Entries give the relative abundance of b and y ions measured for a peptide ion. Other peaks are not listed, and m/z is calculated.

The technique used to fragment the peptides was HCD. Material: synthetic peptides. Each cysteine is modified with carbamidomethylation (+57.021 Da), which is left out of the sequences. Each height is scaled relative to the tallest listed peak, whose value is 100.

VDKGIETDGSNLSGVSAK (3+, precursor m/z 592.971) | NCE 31
1. m/z: 147.113 | I: 8.0 (y1)
2. m/z: 215.103 | I: 4.0 (b2)
3. m/z: 218.150 | I: 8.0 (y2)
4. m/z: 274.656 | I: 1.0 (y6^2)
5. m/z: 305.182 | I: 26.0 (y3)
6. m/z: 321.676 | I: 2.0 (b6^2)
7. m/z: 331.198 | I: 2.0 (y7^2)
8. m/z: 343.198 | I: 2.0 (b3)
9. m/z: 372.200 | I: 2.0 (b7^2)
10. m/z: 400.219 | I: 4.0 (b4)
11. m/z: 404.250 | I: 5.0 (y4)
12. m/z: 429.714 | I: 4.0 (b8^2)
13. m/z: 458.225 | I: 3.0 (b9^2)
14. m/z: 461.272 | I: 37.0 (y5)
15. m/z: 501.741 | I: 1.0 (b10^2)
16. m/z: 513.303 | I: 11.0 (b5)
17. m/z: 548.304 | I: 100.0 (y6)
18. m/z: 558.762 | I: 3.0 (b11^2)
19. m/z: 615.304 | I: 4.0 (b12^2)
20. m/z: 642.346 | I: 12.0 (b6)
21. m/z: 661.388 | I: 31.0 (y7)
22. m/z: 743.393 | I: 5.0 (b7)
23. m/z: 775.431 | I: 20.0 (y8)
24. m/z: 781.905 | I: 4.0 (y16^2)
25. m/z: 839.418 | I: 4.0 (y17^2)
26. m/z: 858.420 | I: 7.0 (b8)
27. m/z: 862.463 | I: 5.0 (y9)
28. m/z: 915.442 | I: 4.0 (b9)
29. m/z: 919.484 | I: 9.0 (y10)
30. m/z: 1002.474 | I: 5.0 (b10)
31. m/z: 1034.511 | I: 4.0 (y11)
32. m/z: 1116.517 | I: 11.0 (b11)
33. m/z: 1135.559 | I: 2.0 (y12)

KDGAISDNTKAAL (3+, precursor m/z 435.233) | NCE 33
1. m/z: 132.102 | I: 100.0 (y1)
2. m/z: 203.139 | I: 11.4 (y2)
3. m/z: 244.129 | I: 47.7 (b2)
4. m/z: 274.176 | I: 2.3 (y3)
5. m/z: 286.656 | I: 2.3 (b6^2)
6. m/z: 301.151 | I: 11.4 (b3)
7. m/z: 309.184 | I: 2.3 (y6^2)
8. m/z: 372.188 | I: 83.0 (b4)
9. m/z: 402.271 | I: 23.9 (y4)
10. m/z: 485.272 | I: 53.4 (b5)
11. m/z: 502.275 | I: 1.1 (y10^2)
12. m/z: 503.319 | I: 19.3 (y5)
13. m/z: 515.762 | I: 1.1 (b10^2)
14. m/z: 530.785 | I: 2.3 (y11^2)
15. m/z: 551.280 | I: 8.0 (b11^2)
16. m/z: 572.304 | I: 8.0 (b6)
17. m/z: 586.799 | I: 4.5 (b12^2)
18. m/z: 687.331 | I: 14.8 (b7)
19. m/z: 732.389 | I: 5.7 (y7)
20. m/z: 819.421 | I: 2.3 (y8)
21. m/z: 902.421 | I: 6.8 (b9)

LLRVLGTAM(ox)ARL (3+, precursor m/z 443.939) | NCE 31
1. m/z: 132.102 | I: 49.0 (y1)
2. m/z: 227.175 | I: 13.0 (b2)
3. m/z: 288.203 | I: 8.0 (y2)
4. m/z: 289.160 | I: 23.0 (y5^2)
5. m/z: 339.684 | I: 7.0 (y6^2)
6. m/z: 359.240 | I: 77.0 (y3)
7. m/z: 383.277 | I: 28.0 (b3)
8. m/z: 482.345 | I: 36.0 (b4)
9. m/z: 506.276 | I: 100.0 (y4)
10. m/z: 552.321 | I: 37.0 (y10^2)
11. m/z: 577.313 | I: 54.0 (y5)
12. m/z: 595.429 | I: 23.0 (b5)
13. m/z: 599.858 | I: 49.0 (b11^2)
14. m/z: 608.863 | I: 34.0 (y11^2)
15. m/z: 652.450 | I: 52.0 (b6)
16. m/z: 678.360 | I: 8.0 (y6)
17. m/z: 753.498 | I: 32.0 (b7)
18. m/z: 824.535 | I: 10.0 (b8)

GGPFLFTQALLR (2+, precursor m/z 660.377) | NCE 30
1. m/z: 175.119 | I: 7.0 (y1)
2. m/z: 212.103 | I: 18.0 (b3)
3. m/z: 288.203 | I: 7.0 (y2)
4. m/z: 359.171 | I: 14.0 (b4)
5. m/z: 401.287 | I: 4.0 (y3)
6. m/z: 472.255 | I: 15.0 (b5)
7. m/z: 472.324 | I: 6.0 (y4)
8. m/z: 600.383 | I: 11.0 (y5)
9. m/z: 603.356 | I: 10.0 (y10^2)
10. m/z: 619.324 | I: 4.0 (b6)
11. m/z: 701.430 | I: 40.0 (y6)
12. m/z: 848.499 | I: 100.0 (y7)
13. m/z: 961.583 | I: 38.0 (y8)
14. m/z: 1108.651 | I: 13.0 (y9)

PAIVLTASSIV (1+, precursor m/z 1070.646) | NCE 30
1. m/z: 169.097 | I: 36.0 (b2)
2. m/z: 282.181 | I: 82.0 (b3)
3. m/z: 381.250 | I: 100.0 (b4)
4. m/z: 494.334 | I: 61.0 (b5)
5. m/z: 595.381 | I: 28.0 (b6)
6. m/z: 666.419 | I: 23.0 (b7)
7. m/z: 753.451 | I: 17.0 (b8)
8. m/z: 840.483 | I: 6.0 (b9)

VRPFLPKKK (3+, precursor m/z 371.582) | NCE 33
1. m/z: 147.113 | I: 13.0 (y1)
2. m/z: 250.653 | I: 1.0 (b4^2)
3. m/z: 250.681 | I: 14.0 (y4^2)
4. m/z: 256.177 | I: 19.0 (b2)
5. m/z: 275.208 | I: 30.0 (y2)
6. m/z: 353.230 | I: 4.0 (b3)
7. m/z: 403.303 | I: 13.0 (y3)
8. m/z: 500.298 | I: 100.0 (b4)
9. m/z: 500.355 | I: 27.0 (y4)
10. m/z: 613.382 | I: 16.0 (b5)
11. m/z: 838.530 | I: 3.0 (b7)

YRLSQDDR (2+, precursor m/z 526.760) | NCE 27
1. m/z: 175.119 | I: 26.0 (y1)
2. m/z: 290.146 | I: 100.0 (y2)
3. m/z: 320.172 | I: 4.0 (b2)
4. m/z: 445.228 | I: 1.0 (y7^2)
5. m/z: 520.288 | I: 2.0 (b4)
6. m/z: 620.263 | I: 3.0 (y5)
7. m/z: 648.346 | I: 2.0 (b5)
8. m/z: 733.348 | I: 11.0 (y6)
9. m/z: 763.373 | I: 95.0 (b6)
10. m/z: 878.400 | I: 28.0 (b7)

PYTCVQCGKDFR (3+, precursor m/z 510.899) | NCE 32
1. m/z: 175.119 | I: 10.0 (y1)
2. m/z: 261.123 | I: 17.0 (b2)
3. m/z: 311.669 | I: 2.0 (y5^2)
4. m/z: 322.187 | I: 100.0 (y2)
5. m/z: 362.171 | I: 8.0 (b3)
6. m/z: 391.684 | I: 3.0 (y6^2)
7. m/z: 437.214 | I: 11.0 (y3)
8. m/z: 455.714 | I: 3.0 (y7^2)
9. m/z: 505.248 | I: 15.0 (y8^2)
10. m/z: 522.202 | I: 9.0 (b4)
11. m/z: 565.309 | I: 4.0 (y4)
12. m/z: 585.263 | I: 26.0 (y9^2)
13. m/z: 605.255 | I: 2.0 (b10^2)
14. m/z: 621.270 | I: 5.0 (b5)
15. m/z: 622.331 | I: 21.0 (y5)
16. m/z: 635.787 | I: 58.0 (y10^2)
17. m/z: 717.319 | I: 26.0 (y11^2)
18. m/z: 749.329 | I: 3.0 (b6)
19. m/z: 782.361 | I: 33.0 (y6)
20. m/z: 910.420 | I: 35.0 (y7)
21. m/z: 1009.488 | I: 21.0 (y8)
22. m/z: 1169.519 | I: 8.0 (y9)

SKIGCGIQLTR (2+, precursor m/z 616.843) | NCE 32
1. m/z: 175.119 | I: 9.0 (y1)
2. m/z: 216.134 | I: 60.0 (b2)
3. m/z: 276.167 | I: 5.0 (y2)
4. m/z: 329.218 | I: 29.0 (b3)
5. m/z: 386.240 | I: 4.0 (b4)
6. m/z: 389.251 | I: 5.0 (y3)
7. m/z: 424.226 | I: 2.0 (y7^2)
8. m/z: 509.279 | I: 4.0 (y9^2)
9. m/z: 517.309 | I: 9.0 (y4)
10. m/z: 546.270 | I: 2.0 (b5)
11. m/z: 573.327 | I: 11.0 (y10^2)
12. m/z: 603.292 | I: 1.0 (b6)
13. m/z: 630.393 | I: 3.0 (y5)
14. m/z: 687.415 | I: 16.0 (y6)
15. m/z: 716.376 | I: 2.0 (b7)
16. m/z: 844.435 | I: 2.0 (b8)
17. m/z: 847.445 | I: 16.0 (y7)
18. m/z: 904.467 | I: 100.0 (y8)
19. m/z: 957.519 | I: 1.0 (b9)
20. m/z: 1017.551 | I: 76.0 (y9)

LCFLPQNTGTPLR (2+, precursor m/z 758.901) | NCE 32
1. m/z: 175.119 | I: 2.0 (y1)
2. m/z: 274.122 | I: 37.0 (b2)
3. m/z: 385.256 | I: 6.0 (y3)
4. m/z: 421.190 | I: 31.0 (b3)
5. m/z: 492.267 | I: 10.0 (y9^2)
6. m/z: 534.274 | I: 2.0 (b4)
7. m/z: 543.325 | I: 4.0 (y5)
8. m/z: 548.809 | I: 2.0 (y10^2)
9. m/z: 644.373 | I: 3.0 (y6)
10. m/z: 758.416 | I: 7.0 (y7)
11. m/z: 886.474 | I: 4.0 (y8)
12. m/z: 983.527 | I: 100.0 (y9)
13. m/z: 1096.611 | I: 10.0 (y10)
14. m/z: 1243.679 | I: 16.0 (y11)